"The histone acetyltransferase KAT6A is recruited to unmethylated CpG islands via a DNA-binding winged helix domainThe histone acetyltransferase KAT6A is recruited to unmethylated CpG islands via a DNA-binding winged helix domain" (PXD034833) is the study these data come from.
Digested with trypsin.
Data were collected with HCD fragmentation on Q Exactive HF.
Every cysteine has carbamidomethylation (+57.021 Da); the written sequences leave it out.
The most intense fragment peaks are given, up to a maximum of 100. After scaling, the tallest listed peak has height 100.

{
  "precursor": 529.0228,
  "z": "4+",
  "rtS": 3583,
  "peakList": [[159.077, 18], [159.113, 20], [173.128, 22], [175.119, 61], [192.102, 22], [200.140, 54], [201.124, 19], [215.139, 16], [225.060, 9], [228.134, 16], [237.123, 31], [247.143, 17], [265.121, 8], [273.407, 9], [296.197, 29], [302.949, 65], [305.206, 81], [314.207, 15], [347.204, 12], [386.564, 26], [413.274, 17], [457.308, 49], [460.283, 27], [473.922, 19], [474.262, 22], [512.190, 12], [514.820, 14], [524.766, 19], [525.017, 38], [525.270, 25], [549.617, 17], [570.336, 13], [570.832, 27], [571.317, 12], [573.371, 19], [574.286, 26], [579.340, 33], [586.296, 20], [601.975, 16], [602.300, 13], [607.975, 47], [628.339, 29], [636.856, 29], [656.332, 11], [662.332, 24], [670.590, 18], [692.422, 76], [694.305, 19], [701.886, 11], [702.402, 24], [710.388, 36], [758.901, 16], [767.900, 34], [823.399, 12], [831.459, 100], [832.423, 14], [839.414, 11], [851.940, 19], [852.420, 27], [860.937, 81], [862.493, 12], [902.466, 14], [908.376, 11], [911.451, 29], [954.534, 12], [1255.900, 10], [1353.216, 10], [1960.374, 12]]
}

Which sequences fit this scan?
1) KYTGEDFDEDLRTVLRR (confidence 0.99)

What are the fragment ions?
305.206 = y7+++ | 860.937 = y14++ | 175.119 = y1+ | 457.308 = y7++ | 607.975 = y15+++ | 525.017 = precursor-NH3++++ isotope | 710.388 = y11++ | 767.900 = y12++ | 579.340 = y9++ | 296.197 = internal-TVL-H2O | 628.339 = y10-NH3++ | 911.451 = y15++ | 636.856 = y10++ | 852.420 = y14-NH3++ | 570.832 = y9-NH3++ | 386.564 = y9+++ | 574.286 = y14+++ | 525.270 = precursor-NH3++++ 2nd isotope | 662.332 = y16+++ | 173.128 = internal-TV-CO | 473.922 = y11+++ | 851.940 = y14-H2O++ | 694.305 = b6+ | 201.124 = internal-TV | 524.766 = precursor-NH3++++ | 159.077 = internal-TG | 758.901 = y12-H2O++ | 314.207 = internal-TVL | 832.423 = y13++ | 514.820 = y8++ | 902.466 = y15-H2O++ | 570.336 = y9-H2O++ | 701.886 = y11-NH3++

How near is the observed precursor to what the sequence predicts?
+1.0 ppm, based on a calculated m/z of 529.0223.